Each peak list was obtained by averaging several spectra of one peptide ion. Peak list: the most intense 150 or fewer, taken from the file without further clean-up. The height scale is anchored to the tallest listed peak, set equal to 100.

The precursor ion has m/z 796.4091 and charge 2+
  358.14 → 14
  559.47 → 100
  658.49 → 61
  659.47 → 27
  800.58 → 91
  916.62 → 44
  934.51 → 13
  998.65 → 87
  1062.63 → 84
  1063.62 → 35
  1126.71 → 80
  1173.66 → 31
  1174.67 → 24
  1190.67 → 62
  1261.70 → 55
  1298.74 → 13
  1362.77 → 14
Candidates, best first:
* SAATAQM[+15.9949]DAAVIALSR [0.90]
Chemical formula: C65H114N20O24S
Calculated monoisotopic mass: 1590.8036 Da
Matched intensity: 73%
Residues whose order the peaks leave open: S1-A3, M7-D8, I12-R16
Assignments: y5 (559.47), y6 (658.49), y8 (800.58), y10 (1062.63), y11 (1190.67), y12 (1261.70), y13 (1362.77), b10 (934.51), y3-NH3 (358.14), y11-NH3 (1173.66), y6 13C (659.47), y10 13C (1063.62), y11-NH3 13C (1174.67)

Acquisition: Taxon: Zea mays. How were the ions fragmented? By HCD. Fragment tolerance: 0.5 m/z.